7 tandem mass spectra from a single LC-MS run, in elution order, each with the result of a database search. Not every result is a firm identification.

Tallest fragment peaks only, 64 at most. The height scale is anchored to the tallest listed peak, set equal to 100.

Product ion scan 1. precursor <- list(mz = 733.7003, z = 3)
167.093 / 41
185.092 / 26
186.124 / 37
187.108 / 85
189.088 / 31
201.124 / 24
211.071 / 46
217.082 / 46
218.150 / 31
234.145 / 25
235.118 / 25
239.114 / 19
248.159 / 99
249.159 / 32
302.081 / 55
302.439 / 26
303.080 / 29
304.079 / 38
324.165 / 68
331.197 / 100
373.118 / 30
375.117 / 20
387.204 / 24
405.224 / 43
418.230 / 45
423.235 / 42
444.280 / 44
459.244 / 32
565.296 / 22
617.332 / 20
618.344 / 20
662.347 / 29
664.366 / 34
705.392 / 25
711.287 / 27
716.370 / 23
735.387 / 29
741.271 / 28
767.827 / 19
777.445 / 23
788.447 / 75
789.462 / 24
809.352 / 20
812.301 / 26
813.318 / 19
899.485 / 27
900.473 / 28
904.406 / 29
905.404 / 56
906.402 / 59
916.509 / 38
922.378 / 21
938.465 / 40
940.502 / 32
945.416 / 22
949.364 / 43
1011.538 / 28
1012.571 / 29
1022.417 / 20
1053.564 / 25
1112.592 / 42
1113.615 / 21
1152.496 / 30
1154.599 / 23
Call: HK(+58.01)VYAC(+57.02)EVTHQGLSSPVTK (0.75)
Neutral mass: 2198.079 Da
Ions assigned:
167.093 / 41 <n/a>
185.092 / 26 <n/a>
186.124 / 37 <n/a>
187.108 / 85 <n/a>
189.088 / 31 <n/a>
201.124 / 24 <n/a>
211.071 / 46 <n/a>
217.082 / 46 <n/a>
218.150 / 31 <n/a>
234.145 / 25 <n/a>
235.118 / 25 <n/a>
239.114 / 19 <n/a>
248.159 / 99 <y2>
249.159 / 32 <n/a>
302.081 / 55 <n/a>
302.439 / 26 <n/a>
303.080 / 29 <n/a>
304.079 / 38 <n/a>
324.165 / 68 <b2>
331.197 / 100 <n/a>
373.118 / 30 <n/a>
375.117 / 20 <n/a>
387.204 / 24 <n/a>
405.224 / 43 <b3-H2O>
418.230 / 45 <n/a>
423.235 / 42 <b3>
444.280 / 44 <y4>
459.244 / 32 <n/a>
565.296 / 22 <n/a>
617.332 / 20 <n/a>
618.344 / 20 <y6>
662.347 / 29 <n/a>
664.366 / 34 <n/a>
705.392 / 25 <n/a>
711.287 / 27 <n/a>
716.370 / 23 <n/a>
735.387 / 29 <n/a>
741.271 / 28 <n/a>
767.827 / 19 <n/a>
777.445 / 23 <n/a>
788.447 / 75 <y8>
789.462 / 24 <n/a>
809.352 / 20 <n/a>
812.301 / 26 <n/a>
813.318 / 19 <n/a>
899.485 / 27 <y9-NH3>
900.473 / 28 <n/a>
904.406 / 29 <n/a>
905.404 / 56 <n/a>
906.402 / 59 <n/a>
916.509 / 38 <y9>
922.378 / 21 <n/a>
938.465 / 40 <y17 2+>
940.502 / 32 <n/a>
945.416 / 22 <n/a>
949.364 / 43 <n/a>
1011.538 / 28 <n/a>
1012.571 / 29 <n/a>
1022.417 / 20 <n/a>
1053.564 / 25 <y10>
1112.592 / 42 <n/a>
1113.615 / 21 <n/a>
1152.496 / 30 <n/a>
1154.599 / 23 <n/a>

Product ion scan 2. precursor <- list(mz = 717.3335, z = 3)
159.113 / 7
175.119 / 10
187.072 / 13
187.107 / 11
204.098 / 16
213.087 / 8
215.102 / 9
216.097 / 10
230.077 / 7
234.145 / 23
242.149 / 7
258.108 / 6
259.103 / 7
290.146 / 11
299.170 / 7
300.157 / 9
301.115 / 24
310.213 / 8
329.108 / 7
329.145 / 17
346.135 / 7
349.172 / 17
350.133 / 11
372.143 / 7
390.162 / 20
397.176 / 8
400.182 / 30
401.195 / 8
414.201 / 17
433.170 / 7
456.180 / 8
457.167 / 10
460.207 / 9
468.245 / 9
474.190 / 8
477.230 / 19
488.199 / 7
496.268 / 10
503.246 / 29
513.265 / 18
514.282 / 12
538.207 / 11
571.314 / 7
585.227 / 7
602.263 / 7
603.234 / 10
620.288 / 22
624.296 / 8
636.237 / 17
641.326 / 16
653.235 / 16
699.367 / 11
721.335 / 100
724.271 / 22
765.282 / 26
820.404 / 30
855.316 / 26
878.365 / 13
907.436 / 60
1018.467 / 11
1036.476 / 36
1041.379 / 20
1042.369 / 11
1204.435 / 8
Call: VDNALQSGNSQESVTE(+14.02)QDSK (0.90)
Modifications: methylation on E16 | Calculated mass: 2148.9771 Da | Error: +0.7 ppm | Bonds covered: 13 of 19 | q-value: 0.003 | Neutral mass: 2148.979 Da
Ions assigned:
159.113 / 7 <n/a>
175.119 / 10 <n/a>
187.072 / 13 <n/a>
187.107 / 11 <a2>
204.098 / 16 <n/a>
213.087 / 8 <n/a>
215.102 / 9 <b2>
216.097 / 10 <QS internal>
230.077 / 7 <DN internal>
234.145 / 23 <y2>
242.149 / 7 <LQ internal>
258.108 / 6 <QE internal>
259.103 / 7 <SGN internal>
290.146 / 11 <n/a>
299.170 / 7 <NAL internal>
300.157 / 9 <n/a>
301.115 / 24 <DNA internal>
310.213 / 8 <n/a>
329.108 / 7 <n/a>
329.145 / 17 <b3>
346.135 / 7 <SGNS internal>
349.172 / 17 <y3>
350.133 / 11 <n/a>
372.143 / 7 <n/a>
390.162 / 20 <n/a>
397.176 / 8 <n/a>
400.182 / 30 <b4>
401.195 / 8 <n/a>
414.201 / 17 <DNAL internal>
433.170 / 7 <n/a>
456.180 / 8 <n/a>
457.167 / 10 <n/a>
460.207 / 9 <y4-NH3>
468.245 / 9 <n/a>
474.190 / 8 <n/a>
477.230 / 19 <y4>
488.199 / 7 <TE(+14.02)QD internal>
496.268 / 10 <n/a>
503.246 / 29 <n/a>
513.265 / 18 <b5>
514.282 / 12 <n/a>
538.207 / 11 <n/a>
571.314 / 7 <n/a>
585.227 / 7 <n/a>
602.263 / 7 <n/a>
603.234 / 10 <n/a>
620.288 / 22 <y5>
624.296 / 8 <b6-NH3>
636.237 / 17 <n/a>
641.326 / 16 <b6>
653.235 / 16 <n/a>
699.367 / 11 <n/a>
721.335 / 100 <y6>
724.271 / 22 <n/a>
765.282 / 26 <n/a>
820.404 / 30 <y7>
855.316 / 26 <n/a>
878.365 / 13 <n/a>
907.436 / 60 <y8>
1018.467 / 11 <y9-H2O>
1036.476 / 36 <y9>
1041.379 / 20 <n/a>
1042.369 / 11 <n/a>
1204.435 / 8 <n/a>

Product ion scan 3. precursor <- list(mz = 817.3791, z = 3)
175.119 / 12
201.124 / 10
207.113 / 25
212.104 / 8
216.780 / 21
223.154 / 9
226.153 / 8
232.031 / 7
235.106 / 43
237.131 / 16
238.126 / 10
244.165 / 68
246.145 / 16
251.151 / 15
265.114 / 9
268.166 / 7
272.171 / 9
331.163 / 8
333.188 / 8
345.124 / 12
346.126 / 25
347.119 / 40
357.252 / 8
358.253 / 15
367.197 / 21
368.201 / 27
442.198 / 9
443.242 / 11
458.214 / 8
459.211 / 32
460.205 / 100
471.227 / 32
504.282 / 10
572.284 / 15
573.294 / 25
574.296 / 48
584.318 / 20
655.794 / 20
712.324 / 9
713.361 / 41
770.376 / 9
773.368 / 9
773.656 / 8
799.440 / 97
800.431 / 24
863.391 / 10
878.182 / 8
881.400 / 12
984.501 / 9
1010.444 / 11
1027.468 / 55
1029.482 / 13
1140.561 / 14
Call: SFVHLEPM(+15.99)SHELPC(+57.02)GHTQTVQ (0.75); SFVHLEPMSH(+15.99)ELPC(+57.02)GHTQTVQ (0.05)
From protein: Alpha-2-macroglobulin (A2M, P01023) | Protein's organism: Homo sapiens | Neutral mass: 2449.115 Da
Ions assigned, assuming the first:
175.119 / 12 <n/a>
201.124 / 10 <n/a>
207.113 / 25 <a2>
212.104 / 8 <n/a>
216.780 / 21 <n/a>
223.154 / 9 <n/a>
226.153 / 8 <n/a>
232.031 / 7 <n/a>
235.106 / 43 <b2>
237.131 / 16 <n/a>
238.126 / 10 <n/a>
244.165 / 68 <n/a>
246.145 / 16 <y2>
251.151 / 15 <n/a>
265.114 / 9 <n/a>
268.166 / 7 <n/a>
272.171 / 9 <n/a>
331.163 / 8 <TQT internal>
333.188 / 8 <n/a>
345.124 / 12 <n/a>
346.126 / 25 <n/a>
347.119 / 40 <n/a>
357.252 / 8 <n/a>
358.253 / 15 <n/a>
367.197 / 21 <n/a>
368.201 / 27 <n/a>
442.198 / 9 <n/a>
443.242 / 11 <a4>
458.214 / 8 <n/a>
459.211 / 32 <n/a>
460.205 / 100 <n/a>
471.227 / 32 <b4>
504.282 / 10 <n/a>
572.284 / 15 <n/a>
573.294 / 25 <n/a>
574.296 / 48 <n/a>
584.318 / 20 <b5>
655.794 / 20 <b11 2+>
712.324 / 9 <b12 2+>
713.361 / 41 <b6>
770.376 / 9 <y7>
773.368 / 9 <n/a>
773.656 / 8 <n/a>
799.440 / 97 <n/a>
800.431 / 24 <n/a>
863.391 / 10 <n/a>
878.182 / 8 <n/a>
881.400 / 12 <n/a>
984.501 / 9 <n/a>
1010.444 / 11 <y9-NH3>
1027.468 / 55 <y9>
1029.482 / 13 <n/a>
1140.561 / 14 <y10>

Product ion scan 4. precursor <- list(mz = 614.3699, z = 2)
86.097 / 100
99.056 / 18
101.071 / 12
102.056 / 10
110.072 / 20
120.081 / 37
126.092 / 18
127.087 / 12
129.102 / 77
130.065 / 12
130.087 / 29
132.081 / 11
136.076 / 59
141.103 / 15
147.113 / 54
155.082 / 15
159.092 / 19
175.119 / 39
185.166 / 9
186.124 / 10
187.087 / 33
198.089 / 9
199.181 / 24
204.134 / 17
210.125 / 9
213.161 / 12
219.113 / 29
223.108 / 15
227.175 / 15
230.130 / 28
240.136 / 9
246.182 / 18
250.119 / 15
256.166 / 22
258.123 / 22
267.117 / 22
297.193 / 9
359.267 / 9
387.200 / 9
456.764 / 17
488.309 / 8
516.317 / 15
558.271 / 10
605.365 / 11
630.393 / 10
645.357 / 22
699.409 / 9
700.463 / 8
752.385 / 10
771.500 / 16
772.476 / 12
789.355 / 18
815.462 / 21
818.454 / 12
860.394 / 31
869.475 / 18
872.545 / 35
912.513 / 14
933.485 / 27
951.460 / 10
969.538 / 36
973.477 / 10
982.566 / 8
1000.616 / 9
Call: LNKLRDELVK (0.55)
Neutral mass: 1226.725 Da
Ions assigned:
86.097 / 100 <immonium L/I>
99.056 / 18 <n/a>
101.071 / 12 <n/a>
102.056 / 10 <immonium E>
110.072 / 20 <n/a>
120.081 / 37 <n/a>
126.092 / 18 <n/a>
127.087 / 12 <n/a>
129.102 / 77 <y1-H2O>
130.065 / 12 <n/a>
130.087 / 29 <y1-NH3>
132.081 / 11 <n/a>
136.076 / 59 <n/a>
141.103 / 15 <n/a>
147.113 / 54 <y1>
155.082 / 15 <n/a>
159.092 / 19 <n/a>
175.119 / 39 <n/a>
185.166 / 9 <n/a>
186.124 / 10 <n/a>
187.087 / 33 <n/a>
198.089 / 9 <n/a>
199.181 / 24 <n/a>
204.134 / 17 <n/a>
210.125 / 9 <b2-H2O>
213.161 / 12 <n/a>
219.113 / 29 <n/a>
223.108 / 15 <n/a>
227.175 / 15 <n/a>
230.130 / 28 <n/a>
240.136 / 9 <n/a>
246.182 / 18 <y2>
250.119 / 15 <n/a>
256.166 / 22 <n/a>
258.123 / 22 <n/a>
267.117 / 22 <n/a>
297.193 / 9 <n/a>
359.267 / 9 <y3>
387.200 / 9 <n/a>
456.764 / 17 <n/a>
488.309 / 8 <y4>
516.317 / 15 <n/a>
558.271 / 10 <n/a>
605.365 / 11 <parent-H2O 2+>
630.393 / 10 <n/a>
645.357 / 22 <n/a>
699.409 / 9 <n/a>
700.463 / 8 <n/a>
752.385 / 10 <n/a>
771.500 / 16 <n/a>
772.476 / 12 <n/a>
789.355 / 18 <n/a>
815.462 / 21 <n/a>
818.454 / 12 <n/a>
860.394 / 31 <n/a>
869.475 / 18 <b7>
872.545 / 35 <n/a>
912.513 / 14 <n/a>
933.485 / 27 <n/a>
951.460 / 10 <n/a>
969.538 / 36 <n/a>
973.477 / 10 <n/a>
982.566 / 8 <b8>
1000.616 / 9 <y8>

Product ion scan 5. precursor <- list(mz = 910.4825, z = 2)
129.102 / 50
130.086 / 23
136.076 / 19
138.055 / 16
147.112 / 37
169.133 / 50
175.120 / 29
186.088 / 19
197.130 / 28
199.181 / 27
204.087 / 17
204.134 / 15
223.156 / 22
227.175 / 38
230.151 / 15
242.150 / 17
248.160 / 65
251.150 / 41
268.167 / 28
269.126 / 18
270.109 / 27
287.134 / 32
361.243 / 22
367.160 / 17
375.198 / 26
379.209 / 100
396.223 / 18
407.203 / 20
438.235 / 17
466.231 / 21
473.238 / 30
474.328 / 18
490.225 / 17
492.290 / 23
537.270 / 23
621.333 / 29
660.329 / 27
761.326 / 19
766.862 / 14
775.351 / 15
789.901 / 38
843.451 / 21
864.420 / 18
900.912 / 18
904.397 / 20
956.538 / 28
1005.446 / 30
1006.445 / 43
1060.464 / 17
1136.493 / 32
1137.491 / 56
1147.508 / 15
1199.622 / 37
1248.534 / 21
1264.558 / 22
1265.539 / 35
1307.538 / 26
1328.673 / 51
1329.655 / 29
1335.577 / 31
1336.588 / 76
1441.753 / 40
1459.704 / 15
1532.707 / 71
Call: LQHLENELTH(+15.99)DIITK (0.70)
Neutral mass: 1818.950 Da
Ions assigned:
129.102 / 50 <y1-H2O>
130.086 / 23 <y1-NH3>
136.076 / 19 <n/a>
138.055 / 16 <n/a>
147.112 / 37 <y1>
169.133 / 50 <n/a>
175.120 / 29 <n/a>
186.088 / 19 <n/a>
197.130 / 28 <n/a>
199.181 / 27 <n/a>
204.087 / 17 <n/a>
204.134 / 15 <n/a>
223.156 / 22 <n/a>
227.175 / 38 <n/a>
230.151 / 15 <y2-H2O>
242.150 / 17 <b2>
248.160 / 65 <y2>
251.150 / 41 <n/a>
268.167 / 28 <n/a>
269.126 / 18 <n/a>
270.109 / 27 <n/a>
287.134 / 32 <n/a>
361.243 / 22 <y3>
367.160 / 17 <n/a>
375.198 / 26 <n/a>
379.209 / 100 <b3>
396.223 / 18 <n/a>
407.203 / 20 <n/a>
438.235 / 17 <n/a>
466.231 / 21 <n/a>
473.238 / 30 <n/a>
474.328 / 18 <y4>
490.225 / 17 <n/a>
492.290 / 23 <b4>
537.270 / 23 <n/a>
621.333 / 29 <b5>
660.329 / 27 <n/a>
761.326 / 19 <n/a>
766.862 / 14 <n/a>
775.351 / 15 <n/a>
789.901 / 38 <y13 2+>
843.451 / 21 <y7>
864.420 / 18 <b7>
900.912 / 18 <n/a>
904.397 / 20 <n/a>
956.538 / 28 <y8>
1005.446 / 30 <n/a>
1006.445 / 43 <n/a>
1060.464 / 17 <n/a>
1136.493 / 32 <n/a>
1137.491 / 56 <n/a>
1147.508 / 15 <n/a>
1199.622 / 37 <y10>
1248.534 / 21 <n/a>
1264.558 / 22 <n/a>
1265.539 / 35 <n/a>
1307.538 / 26 <n/a>
1328.673 / 51 <y11>
1329.655 / 29 <n/a>
1335.577 / 31 <n/a>
1336.588 / 76 <n/a>
1441.753 / 40 <y12>
1459.704 / 15 <b12>
1532.707 / 71 <n/a>

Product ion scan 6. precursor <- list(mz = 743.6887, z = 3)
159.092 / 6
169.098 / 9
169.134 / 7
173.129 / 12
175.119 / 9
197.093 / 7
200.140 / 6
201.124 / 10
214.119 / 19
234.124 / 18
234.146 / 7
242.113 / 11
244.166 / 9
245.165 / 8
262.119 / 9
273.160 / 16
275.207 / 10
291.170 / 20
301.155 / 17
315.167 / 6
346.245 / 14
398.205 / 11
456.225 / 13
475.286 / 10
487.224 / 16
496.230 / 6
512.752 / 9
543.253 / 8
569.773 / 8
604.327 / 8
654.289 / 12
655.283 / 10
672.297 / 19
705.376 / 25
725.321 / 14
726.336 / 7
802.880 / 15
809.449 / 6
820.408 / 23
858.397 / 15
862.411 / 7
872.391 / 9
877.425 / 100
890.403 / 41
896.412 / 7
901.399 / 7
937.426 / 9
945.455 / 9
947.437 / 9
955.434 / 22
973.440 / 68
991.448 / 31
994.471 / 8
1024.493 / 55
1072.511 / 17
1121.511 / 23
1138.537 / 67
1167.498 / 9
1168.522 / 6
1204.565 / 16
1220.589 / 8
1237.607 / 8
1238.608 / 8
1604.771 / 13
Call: no reliable match
Neutral mass: 2228.044 Da

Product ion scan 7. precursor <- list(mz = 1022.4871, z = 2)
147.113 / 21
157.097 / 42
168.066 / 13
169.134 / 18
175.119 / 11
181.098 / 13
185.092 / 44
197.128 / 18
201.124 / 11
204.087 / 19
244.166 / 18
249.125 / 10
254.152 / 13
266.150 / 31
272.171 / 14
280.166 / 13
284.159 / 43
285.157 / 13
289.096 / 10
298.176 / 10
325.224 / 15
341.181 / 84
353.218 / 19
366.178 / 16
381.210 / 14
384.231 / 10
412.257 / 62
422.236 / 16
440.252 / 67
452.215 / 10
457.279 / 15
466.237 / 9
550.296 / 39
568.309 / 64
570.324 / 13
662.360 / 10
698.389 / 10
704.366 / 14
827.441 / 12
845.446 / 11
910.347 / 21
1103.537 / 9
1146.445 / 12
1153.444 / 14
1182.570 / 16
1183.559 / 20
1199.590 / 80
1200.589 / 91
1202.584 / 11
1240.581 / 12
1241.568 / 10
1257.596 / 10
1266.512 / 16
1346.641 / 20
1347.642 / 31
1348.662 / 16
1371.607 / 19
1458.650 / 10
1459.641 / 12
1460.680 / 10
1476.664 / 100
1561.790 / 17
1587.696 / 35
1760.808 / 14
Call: SPVGVQPILNEHTFC(+57.02)AGMS (0.90)
Modifications: carbamidomethylation on C15 | Calculated mass: 2042.9554 Da | Error: +2.1 ppm | Bonds covered: 8 of 18 | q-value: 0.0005 | From protein: Haptoglobin (HP, P00738) | Protein's organism: Homo sapiens | Neutral mass: 2042.960 Da
Ions assigned:
147.113 / 21 <n/a>
157.097 / 42 <a2>
168.066 / 13 <n/a>
169.134 / 18 <PV-CO internal>
175.119 / 11 <n/a>
181.098 / 13 <n/a>
185.092 / 44 <b2>
197.128 / 18 <PV internal>
201.124 / 11 <n/a>
204.087 / 19 <n/a>
244.166 / 18 <n/a>
249.125 / 10 <TF internal>
254.152 / 13 <PVG internal>
266.150 / 31 <b3-H2O>
272.171 / 14 <n/a>
280.166 / 13 <n/a>
284.159 / 43 <b3>
285.157 / 13 <GVQ internal>
289.096 / 10 <C(+57.02)AG internal>
298.176 / 10 <n/a>
325.224 / 15 <n/a>
341.181 / 84 <b4>
353.218 / 19 <PVGV internal>
366.178 / 16 <n/a>
381.210 / 14 <n/a>
384.231 / 10 <n/a>
412.257 / 62 <a5>
422.236 / 16 <b5-H2O>
440.252 / 67 <b5>
452.215 / 10 <n/a>
457.279 / 15 <n/a>
466.237 / 9 <n/a>
550.296 / 39 <b6-H2O>
568.309 / 64 <b6>
570.324 / 13 <n/a>
662.360 / 10 <n/a>
698.389 / 10 <n/a>
704.366 / 14 <n/a>
827.441 / 12 <n/a>
845.446 / 11 <n/a>
910.347 / 21 <y8>
1103.537 / 9 <n/a>
1146.445 / 12 <n/a>
1153.444 / 14 <y10>
1182.570 / 16 <n/a>
1183.559 / 20 <n/a>
1199.590 / 80 <n/a>
1200.589 / 91 <n/a>
1202.584 / 11 <n/a>
1240.581 / 12 <n/a>
1241.568 / 10 <n/a>
1257.596 / 10 <n/a>
1266.512 / 16 <y11>
1346.641 / 20 <n/a>
1347.642 / 31 <n/a>
1348.662 / 16 <n/a>
1371.607 / 19 <n/a>
1458.650 / 10 <y13-H2O>
1459.641 / 12 <y13-NH3>
1460.680 / 10 <n/a>
1476.664 / 100 <y13>
1561.790 / 17 <n/a>
1587.696 / 35 <y14-NH3>
1760.808 / 14 <y16>

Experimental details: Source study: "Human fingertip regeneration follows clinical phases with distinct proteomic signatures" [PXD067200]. The sample originates from Homo sapiens. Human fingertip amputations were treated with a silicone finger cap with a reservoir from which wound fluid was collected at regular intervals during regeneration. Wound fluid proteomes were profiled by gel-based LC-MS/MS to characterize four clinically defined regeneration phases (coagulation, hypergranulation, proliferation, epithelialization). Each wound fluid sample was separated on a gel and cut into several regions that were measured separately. Wound fluid proteins separated by gel; gel regions excised, reduced, alkylated, in-gel trypsin digested; retention time peptide standards spiked; nano-LC with trap column, 90 min gradient; Q Exactive HF data-dependent acquisition, label-free. Recorded for this sample: material: wound fluid; clinical group: fingertip amputation wound; treatment: silicone finger cap. The sample was digested using trypsin. Run on Q Exactive HF.